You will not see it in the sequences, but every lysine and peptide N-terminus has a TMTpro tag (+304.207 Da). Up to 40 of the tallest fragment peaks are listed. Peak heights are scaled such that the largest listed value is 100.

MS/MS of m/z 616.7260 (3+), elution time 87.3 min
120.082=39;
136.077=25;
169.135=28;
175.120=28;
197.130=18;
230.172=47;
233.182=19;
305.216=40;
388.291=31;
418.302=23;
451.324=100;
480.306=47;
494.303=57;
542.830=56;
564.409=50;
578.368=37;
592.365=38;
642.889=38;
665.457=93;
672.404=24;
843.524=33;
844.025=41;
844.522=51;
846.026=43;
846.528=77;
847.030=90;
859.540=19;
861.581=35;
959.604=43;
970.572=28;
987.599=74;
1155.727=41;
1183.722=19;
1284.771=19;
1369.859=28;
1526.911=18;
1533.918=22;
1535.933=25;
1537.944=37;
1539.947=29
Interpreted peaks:
* 169.135 = int(PV-CO)
* 197.130 = int(PV)
* 305.216 = intact tag
* 418.302 = b1
* 451.324 = y1
* 494.303 = b6 2+
* 542.830 = b7 2+
* 564.409 = y2
* 592.365 = b8 2+
* 642.889 = b9 2+
* 665.457 = y3
* 672.404 = b3-NH3
* 859.540 = b5
* 861.581 = y5
* 959.604 = a6
* 970.572 = b6-NH3
* 987.599 = b6
* 1155.727 = a8
* 1183.722 = b8
* 1284.771 = b9
Peptide call: LRDLGQPVTLK
Estimated confidence: 0.90
Elemental formula: C71[13C]14H148N18[15N]4O22
Theoretical neutral mass: 1847.1490 Da
Error: +3.9 ppm
Share of listed intensity explained: 52%
Bond coverage: 7 of 10
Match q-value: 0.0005
From protein: Hormone-sensitive lipase (Lipe, P54310)
Residues: 707-717
Measured neutral mass: 1847.156 Da

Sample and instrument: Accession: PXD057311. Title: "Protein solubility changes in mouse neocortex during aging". Organism: Mus musculus. Sample conditions: run type: fraction series; material: neocortex; fraction: basic pH fraction 20. Cleavage enzyme: trypsin. Spectra from Orbitrap Exploris 480, fragmentation method HCD.